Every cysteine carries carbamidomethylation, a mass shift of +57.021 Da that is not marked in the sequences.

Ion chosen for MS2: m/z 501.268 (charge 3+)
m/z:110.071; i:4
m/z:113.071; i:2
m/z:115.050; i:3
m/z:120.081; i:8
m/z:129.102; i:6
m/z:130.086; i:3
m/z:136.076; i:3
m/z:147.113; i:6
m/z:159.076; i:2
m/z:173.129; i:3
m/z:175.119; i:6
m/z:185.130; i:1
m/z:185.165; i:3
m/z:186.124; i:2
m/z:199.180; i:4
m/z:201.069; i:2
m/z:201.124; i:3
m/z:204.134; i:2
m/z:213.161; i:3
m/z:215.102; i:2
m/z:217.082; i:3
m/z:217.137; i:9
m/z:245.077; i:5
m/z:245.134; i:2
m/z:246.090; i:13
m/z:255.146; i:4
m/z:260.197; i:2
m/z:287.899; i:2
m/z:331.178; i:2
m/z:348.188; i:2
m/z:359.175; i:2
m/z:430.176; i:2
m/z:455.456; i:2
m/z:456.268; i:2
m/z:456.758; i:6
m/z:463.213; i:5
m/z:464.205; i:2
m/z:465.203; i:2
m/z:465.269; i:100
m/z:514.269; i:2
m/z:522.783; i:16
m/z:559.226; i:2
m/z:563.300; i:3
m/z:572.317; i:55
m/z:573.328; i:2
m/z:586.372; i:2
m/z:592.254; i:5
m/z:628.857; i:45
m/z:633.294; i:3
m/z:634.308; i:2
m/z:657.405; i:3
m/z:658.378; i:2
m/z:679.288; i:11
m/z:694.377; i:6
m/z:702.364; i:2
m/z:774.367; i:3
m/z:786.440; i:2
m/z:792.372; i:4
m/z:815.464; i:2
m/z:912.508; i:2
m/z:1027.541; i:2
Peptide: GGMIVDPLRSGFPR
Reliability: confident
PTMs: none; Elemental formula: C66H108N20O18S; Theoretical neutral mass: 1500.7871 Da; Share of listed intensity explained: 72%; Bond coverage: 6 of 13; Observed mass: 1500.782 Da; Order not shown by the fragments: P7-P13
Marked peaks:
m/z:110.071; i:4; assignment:unknown
m/z:113.071; i:2; assignment:unknown
m/z:115.050; i:3; assignment:b2
m/z:120.081; i:8; assignment:Imm-F
m/z:129.102; i:6; assignment:unknown
m/z:130.086; i:3; assignment:unknown
m/z:136.076; i:3; assignment:unknown
m/z:147.113; i:6; assignment:unknown
m/z:159.076; i:2; assignment:unknown
m/z:173.129; i:3; assignment:unknown
m/z:175.119; i:6; assignment:y1
m/z:185.130; i:1; assignment:unknown
m/z:185.165; i:3; assignment:IV-CO internal
m/z:186.124; i:2; assignment:unknown
m/z:199.180; i:4; assignment:unknown
m/z:201.069; i:2; assignment:unknown
m/z:201.124; i:3; assignment:unknown
m/z:204.134; i:2; assignment:unknown
m/z:213.161; i:3; assignment:IV internal
m/z:215.102; i:2; assignment:VD internal
m/z:217.082; i:3; assignment:unknown
m/z:217.137; i:9; assignment:MI-CO internal
m/z:245.077; i:5; assignment:unknown
m/z:245.134; i:2; assignment:MI internal
m/z:246.090; i:13; assignment:b3
m/z:255.146; i:4; assignment:y2-NH3
m/z:260.197; i:2; assignment:unknown
m/z:287.899; i:2; assignment:unknown
m/z:331.178; i:2; assignment:a4
m/z:348.188; i:2; assignment:unknown
m/z:359.175; i:2; assignment:b4
m/z:430.176; i:2; assignment:unknown
m/z:455.456; i:2; assignment:unknown
m/z:456.268; i:2; assignment:y8-H2O(2+)
m/z:456.758; i:6; assignment:y8-NH3(2+)
m/z:463.213; i:5; assignment:unknown
m/z:464.205; i:2; assignment:unknown
m/z:465.203; i:2; assignment:unknown
m/z:465.269; i:100; assignment:y8(2+)
m/z:514.269; i:2; assignment:y9-NH3(2+)
m/z:522.783; i:16; assignment:y9(2+)
m/z:559.226; i:2; assignment:unknown
m/z:563.300; i:3; assignment:unknown
m/z:572.317; i:55; assignment:y10(2+)
m/z:573.328; i:2; assignment:unknown
m/z:586.372; i:2; assignment:unknown
m/z:592.254; i:5; assignment:unknown
m/z:628.857; i:45; assignment:y11(2+)
m/z:633.294; i:3; assignment:unknown
m/z:634.308; i:2; assignment:unknown
m/z:657.405; i:3; assignment:unknown
m/z:658.378; i:2; assignment:unknown
m/z:679.288; i:11; assignment:unknown
m/z:694.377; i:6; assignment:y12(2+)
m/z:702.364; i:2; assignment:y6-NH3
m/z:774.367; i:3; assignment:unknown
m/z:786.440; i:2; assignment:unknown
m/z:792.372; i:4; assignment:unknown
m/z:815.464; i:2; assignment:unknown
m/z:912.508; i:2; assignment:y8-NH3
m/z:1027.541; i:2; assignment:y9-NH3

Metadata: Species listed for the study: Homo sapiens and Mus musculus. Conditions of this sample: strain: C57BL/6; material: cerebellum; genotype: wild type; extract: whole tissue lysate (8 M urea); method: Orbitrap Exploris 480. The peptides result from digestion with trypsin. Method used for fragmentation: HCD.